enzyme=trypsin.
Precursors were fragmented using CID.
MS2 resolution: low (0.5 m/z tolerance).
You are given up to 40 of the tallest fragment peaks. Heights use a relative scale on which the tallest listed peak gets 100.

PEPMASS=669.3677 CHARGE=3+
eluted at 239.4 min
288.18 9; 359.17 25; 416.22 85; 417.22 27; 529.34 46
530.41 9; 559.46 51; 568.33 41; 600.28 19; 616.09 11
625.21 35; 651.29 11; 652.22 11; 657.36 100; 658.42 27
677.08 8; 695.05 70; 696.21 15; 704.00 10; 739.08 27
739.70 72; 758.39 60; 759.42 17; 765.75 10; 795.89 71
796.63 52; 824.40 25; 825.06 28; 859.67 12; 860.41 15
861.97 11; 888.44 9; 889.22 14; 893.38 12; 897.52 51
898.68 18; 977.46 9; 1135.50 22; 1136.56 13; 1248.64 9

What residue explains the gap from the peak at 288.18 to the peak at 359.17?
It works out to 70.99, which fits alanine (A) (residue mass 71.04).

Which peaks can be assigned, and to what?
288.18 y2 +LR, 359.17 y3 +A, 416.22 y4 +G, 529.34 y5 +I, 600.28 y6 +A, 657.36 y7 +G, 758.39 y8 +T, 861.97 y18++, 897.52 y19++ +A, 977.46 b10, 1135.50 b12 +SA, 568.33 b12++, 1248.64 b13 +I, 625.21 b13++, 704.00 b15++ +TG, 739.70 b16++ +A, 795.89 b17++ +I, 860.41 b19++ +GA, 888.44 y19-H2O++, 559.46 b12-H2O++, 695.05 b15-H2O++, 824.40 b18++ or y17-H2O++, 417.22 y4 isotope, 530.41 y5 isotope, 658.42 y7 isotope, 759.42 y8 isotope, 1136.56 b12 isotope

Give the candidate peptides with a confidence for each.
VIAGTGSDIYSAITGAIGALR [0.99]

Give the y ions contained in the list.
y2, y3, y4, y5, y6, y7, y8, y18 and y19.